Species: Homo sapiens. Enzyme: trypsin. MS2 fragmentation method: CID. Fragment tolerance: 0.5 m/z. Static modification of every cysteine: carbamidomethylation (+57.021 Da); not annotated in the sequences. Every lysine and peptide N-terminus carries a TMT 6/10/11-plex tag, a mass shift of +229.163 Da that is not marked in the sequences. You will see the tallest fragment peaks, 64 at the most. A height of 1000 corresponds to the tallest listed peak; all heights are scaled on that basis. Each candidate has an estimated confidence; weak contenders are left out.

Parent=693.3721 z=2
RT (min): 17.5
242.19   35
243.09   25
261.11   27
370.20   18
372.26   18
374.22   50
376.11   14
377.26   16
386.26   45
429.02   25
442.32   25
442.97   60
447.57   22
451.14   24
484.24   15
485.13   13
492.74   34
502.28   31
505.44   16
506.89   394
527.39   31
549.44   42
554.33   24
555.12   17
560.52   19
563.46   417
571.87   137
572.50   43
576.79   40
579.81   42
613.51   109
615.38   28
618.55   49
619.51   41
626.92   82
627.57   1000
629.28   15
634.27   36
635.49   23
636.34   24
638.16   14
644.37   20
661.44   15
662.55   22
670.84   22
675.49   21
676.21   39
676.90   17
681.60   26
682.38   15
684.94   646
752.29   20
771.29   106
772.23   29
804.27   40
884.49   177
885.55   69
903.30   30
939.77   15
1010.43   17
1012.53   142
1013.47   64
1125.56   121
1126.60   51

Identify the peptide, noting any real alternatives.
{"FQEHLQLQN": "99%"}

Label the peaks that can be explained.
b8++ (627.57), b7++ (563.46), b6++ (506.89), b5 (884.49), b6 (1012.53), b7 (1125.56), b4 (771.29), b5 isotope (885.55), b6 isotope (1013.47), b7 isotope (1126.60), y3 (374.22), b3 (634.27), y4 (502.28), b4 isotope (772.23), y5 (615.38), y2 (261.11), b1 (377.26)

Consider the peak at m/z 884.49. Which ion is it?
The signal at m/z 884.49 corresponds to b5, namely the first 5 residues (FQEHL), charge 1+.

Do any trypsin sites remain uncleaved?
Missed cleavages: none.

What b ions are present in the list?
b1, b3, b4, b5, b6, b7 and b8.